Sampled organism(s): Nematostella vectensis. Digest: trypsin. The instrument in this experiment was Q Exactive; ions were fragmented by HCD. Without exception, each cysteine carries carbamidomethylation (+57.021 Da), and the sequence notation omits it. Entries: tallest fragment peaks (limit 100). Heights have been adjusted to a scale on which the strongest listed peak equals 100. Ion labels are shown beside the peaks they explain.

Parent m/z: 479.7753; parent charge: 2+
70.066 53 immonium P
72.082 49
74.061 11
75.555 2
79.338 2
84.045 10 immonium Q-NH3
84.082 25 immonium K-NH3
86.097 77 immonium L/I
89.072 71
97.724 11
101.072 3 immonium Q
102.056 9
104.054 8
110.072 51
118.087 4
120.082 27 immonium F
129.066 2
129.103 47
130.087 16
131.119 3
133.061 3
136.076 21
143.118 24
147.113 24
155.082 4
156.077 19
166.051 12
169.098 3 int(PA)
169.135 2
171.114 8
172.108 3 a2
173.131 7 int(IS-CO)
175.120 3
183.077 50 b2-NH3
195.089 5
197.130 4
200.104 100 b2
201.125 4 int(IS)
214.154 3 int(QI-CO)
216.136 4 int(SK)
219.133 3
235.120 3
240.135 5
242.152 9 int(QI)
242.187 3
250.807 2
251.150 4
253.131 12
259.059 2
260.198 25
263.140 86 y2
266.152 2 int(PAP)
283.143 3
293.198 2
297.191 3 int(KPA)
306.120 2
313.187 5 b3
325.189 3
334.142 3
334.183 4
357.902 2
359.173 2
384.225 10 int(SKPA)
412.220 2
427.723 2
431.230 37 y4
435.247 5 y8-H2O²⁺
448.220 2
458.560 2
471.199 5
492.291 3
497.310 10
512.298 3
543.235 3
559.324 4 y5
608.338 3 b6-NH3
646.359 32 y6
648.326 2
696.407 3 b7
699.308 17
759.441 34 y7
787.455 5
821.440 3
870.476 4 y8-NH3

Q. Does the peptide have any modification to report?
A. No, nothing to report.

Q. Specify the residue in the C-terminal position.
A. F, that is, phenylalanine.

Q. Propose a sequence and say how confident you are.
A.
1. AQISKPAPF (confidence 0.99)

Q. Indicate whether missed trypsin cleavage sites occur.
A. Missed cleavages: none.